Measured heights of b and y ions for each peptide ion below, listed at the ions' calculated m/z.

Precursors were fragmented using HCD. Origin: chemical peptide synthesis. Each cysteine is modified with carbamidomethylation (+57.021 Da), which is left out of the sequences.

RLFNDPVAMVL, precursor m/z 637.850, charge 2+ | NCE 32
mass=132.102;height=11 (y1) / mass=231.170;height=32 (y2) / mass=372.195;height=26 (b6²⁺)
mass=421.730;height=24 (b7²⁺) / mass=457.248;height=23 (b8²⁺) / mass=522.768;height=8 (b9²⁺)
mass=646.331;height=37 (b5) / mass=743.383;height=19 (b6) / mass=842.452;height=26 (b7)
mass=913.489;height=100 (b8) / mass=1044.530;height=96 (b9) / mass=1143.598;height=8 (b10)

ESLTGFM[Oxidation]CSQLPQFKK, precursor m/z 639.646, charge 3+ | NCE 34
mass=147.113;height=27 (y1) / mass=217.082;height=10 (b2) / mass=275.208;height=15 (y2)
mass=324.197;height=5 (y5²⁺) / mass=422.276;height=18 (y3) / mass=568.300;height=4 (y9²⁺)
mass=641.818;height=17 (y10²⁺) / mass=647.388;height=100 (y5) / mass=715.352;height=10 (y11²⁺)
mass=743.863;height=16 (y12²⁺) / mass=760.472;height=19 (y6) / mass=794.387;height=20 (y13²⁺)
mass=850.929;height=3 (y14²⁺) / mass=888.530;height=6 (y7) / mass=894.445;height=9 (y15²⁺)
mass=975.562;height=14 (y8) / mass=1135.593;height=21 (y9) / mass=1282.628;height=3 (y10)

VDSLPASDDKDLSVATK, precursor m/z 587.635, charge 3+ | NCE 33
mass=147.113;height=7 (y1) / mass=215.103;height=24 (b2) / mass=248.160;height=12 (y2)
mass=302.135;height=16 (b3) / mass=319.198;height=9 (y3) / mass=415.219;height=1 (b4)
mass=418.266;height=2 (y4) / mass=431.256;height=1 (y8²⁺) / mass=488.769;height=3 (y9²⁺)
mass=505.298;height=5 (y5) / mass=514.748;height=1 (b10²⁺) / mass=546.283;height=1 (y10²⁺)
mass=589.799;height=13 (y11²⁺) / mass=618.382;height=6 (y6) / mass=625.317;height=11 (y12²⁺)
mass=673.844;height=100 (y13²⁺) / mass=730.386;height=5 (y14²⁺) / mass=733.409;height=6 (y7)
mass=757.373;height=1 (b15²⁺) / mass=773.902;height=5 (y15²⁺) / mass=831.415;height=6 (y16²⁺)
mass=861.504;height=4 (y8) / mass=976.531;height=3 (y9) / mass=1028.490;height=3 (b10)
mass=1091.558;height=3 (y10) / mass=1178.590;height=7 (y11) / mass=1249.627;height=4 (y12)
mass=1346.680;height=8 (y13)

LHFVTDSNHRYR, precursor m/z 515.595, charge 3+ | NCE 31
mass=175.119;height=4 (y1) / mass=251.150;height=31 (b2) / mass=338.182;height=1 (y2)
mass=398.219;height=7 (b3) / mass=416.712;height=23 (y6²⁺) / mass=474.226;height=2 (y7²⁺)
mass=524.750;height=7 (y8²⁺) / mass=574.284;height=28 (y9²⁺) / mass=631.342;height=1 (y4)
mass=647.818;height=100 (y10²⁺) / mass=713.362;height=1 (b6) / mass=716.347;height=4 (y11²⁺)

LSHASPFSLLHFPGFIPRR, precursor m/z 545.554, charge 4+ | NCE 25
mass=175.119;height=8 (y1) / mass=201.123;height=11 (b2) / mass=338.182;height=16 (b3)
mass=376.214;height=23 (y9³⁺) / mass=409.219;height=6 (b4) / mass=413.908;height=6 (y10³⁺)
mass=414.206;height=5 (b8²⁺) / mass=421.753;height=19 (y7²⁺) / mass=428.273;height=9 (y3)
mass=470.748;height=11 (b9²⁺) / mass=480.614;height=6 (y12³⁺) / mass=495.288;height=29 (y8²⁺)
mass=496.251;height=10 (b5) / mass=561.988;height=40 (y14³⁺) / mass=563.817;height=100 (y9²⁺)
mass=590.998;height=39 (y15³⁺) / mass=595.819;height=9 (b11²⁺) / mass=614.677;height=26 (y16³⁺)
mass=620.359;height=11 (y10²⁺) / mass=660.364;height=26 (y17³⁺) / mass=669.354;height=7 (b12²⁺)
mass=689.374;height=10 (y18³⁺) / mass=720.417;height=8 (y12²⁺) / mass=819.925;height=7 (b15²⁺)
mass=827.405;height=12 (b8) / mass=842.478;height=7 (y14²⁺) / mass=842.500;height=7 (y7)
mass=940.489;height=14 (b9) / mass=1053.573;height=8 (b10)

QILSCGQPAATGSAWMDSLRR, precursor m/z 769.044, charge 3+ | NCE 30
mass=175.119;height=10 (y1) / mass=242.150;height=24 (b2) / mass=266.172;height=4 (y4²⁺)
mass=355.234;height=7 (b3) / mass=442.266;height=3 (b4) / mass=531.336;height=7 (y4)
mass=640.314;height=3 (y11²⁺) / mass=659.318;height=3 (b6) / mass=675.833;height=3 (y12²⁺)
mass=711.351;height=3 (y13²⁺) / mass=759.878;height=100 (y14²⁺) / mass=823.907;height=4 (y15²⁺)
mass=852.418;height=45 (y16²⁺) / mass=932.433;height=28 (y17²⁺) / mass=975.949;height=74 (y18²⁺)
mass=1032.491;height=76 (y19²⁺)

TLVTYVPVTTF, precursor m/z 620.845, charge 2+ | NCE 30
mass=166.086;height=100 (y1) / mass=215.139;height=73 (b2) / mass=267.134;height=67 (y2)
mass=314.207;height=15 (b3) / mass=368.182;height=11 (y3) / mass=415.255;height=6 (b4)
mass=564.303;height=72 (y5) / mass=578.318;height=17 (b5) / mass=663.371;height=12 (y6)
mass=677.387;height=26 (b6)

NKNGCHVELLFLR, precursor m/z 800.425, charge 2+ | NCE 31
mass=175.119;height=100 (y1) / mass=243.145;height=42 (b2) / mass=288.203;height=22 (y2)
mass=435.271;height=48 (y3) / mass=548.355;height=31 (y4) / mass=661.440;height=25 (y5)
mass=679.356;height=73 (y11²⁺) / mass=743.403;height=37 (y12²⁺) / mass=790.482;height=44 (y6)
mass=889.551;height=45 (y7) / mass=1026.609;height=50 (y8) / mass=1243.662;height=60 (y10)
mass=1357.704;height=60 (y11)

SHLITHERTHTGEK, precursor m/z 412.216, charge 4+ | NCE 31
mass=147.113;height=31 (y1) / mass=167.092;height=14 (y3²⁺) / mass=217.616;height=3 (y4²⁺)
mass=225.098;height=100 (b2) / mass=276.155;height=2 (y2) / mass=333.177;height=17 (y3)
mass=338.182;height=36 (b3) / mass=365.516;height=8 (y9³⁺) / mass=399.199;height=18 (y10³⁺)
mass=404.879;height=6 (b10³⁺) / mass=414.720;height=2 (y7²⁺) / mass=434.225;height=19 (y4)
mass=436.893;height=5 (y11³⁺) / mass=438.562;height=2 (b11³⁺) / mass=451.266;height=7 (b4)
mass=457.569;height=5 (b12³⁺) / mass=474.588;height=10 (y12³⁺) / mass=479.241;height=25 (y8²⁺)
mass=500.583;height=8 (b13³⁺) / mass=547.771;height=37 (y9²⁺) / mass=552.314;height=2 (b5)
mass=571.283;height=5 (y5) / mass=598.294;height=57 (y10²⁺) / mass=606.815;height=6 (b10²⁺)
mass=654.836;height=17 (y11²⁺) / mass=957.475;height=2 (y8)

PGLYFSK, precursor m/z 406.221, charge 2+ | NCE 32
mass=147.113;height=32 (y1) / mass=155.081;height=83 (b2) / mass=234.145;height=51 (y2)
mass=268.166;height=38 (b3) / mass=381.213;height=42 (y3) / mass=431.229;height=19 (b4)
mass=544.277;height=46 (y4) / mass=578.297;height=5 (b5) / mass=657.361;height=34 (y5)
mass=665.329;height=3 (b6) / mass=714.382;height=100 (y6)

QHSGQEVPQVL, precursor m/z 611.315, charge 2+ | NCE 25
mass=132.102;height=4 (y1) / mass=231.170;height=17 (y2) / mass=334.143;height=2 (b6²⁺)
mass=359.229;height=2 (y3) / mass=383.678;height=3 (b7²⁺) / mass=432.204;height=4 (b8²⁺)
mass=456.282;height=71 (y4) / mass=496.233;height=40 (b9²⁺) / mass=538.237;height=2 (b5)
mass=545.767;height=35 (b10²⁺) / mass=555.350;height=3 (y5) / mass=667.279;height=6 (b6)
mass=766.348;height=100 (b7) / mass=863.401;height=3 (b8) / mass=991.459;height=29 (b9)
mass=1090.528;height=4 (b10)

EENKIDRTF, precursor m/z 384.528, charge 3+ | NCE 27
mass=166.086;height=11 (y1) / mass=267.134;height=11 (y2) / mass=326.177;height=2 (y5²⁺)
mass=390.224;height=12 (y6²⁺) / mass=423.235;height=20 (y3) / mass=447.246;height=13 (y7²⁺)
mass=511.767;height=3 (y8²⁺) / mass=538.262;height=100 (y4) / mass=651.346;height=26 (y5)

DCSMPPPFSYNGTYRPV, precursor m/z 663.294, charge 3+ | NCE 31
mass=215.139;height=28 (y2) / mass=276.065;height=57 (b2) / mass=363.097;height=83 (b3)
mass=371.240;height=9 (y3) / mass=485.243;height=6 (y8²⁺) / mass=494.137;height=17 (b4)
mass=534.303;height=12 (y4) / mass=591.190;height=13 (b5) / mass=650.820;height=6 (y11²⁺)
mass=688.243;height=20 (b6) / mass=692.373;height=23 (y6) / mass=699.346;height=100 (y12²⁺)
mass=747.872;height=88 (y13²⁺) / mass=806.416;height=27 (y7) / mass=969.479;height=14 (y8)
mass=1056.511;height=15 (y9) / mass=1203.579;height=9 (y10) / mass=1300.632;height=27 (y11)
mass=1397.685;height=12 (y12)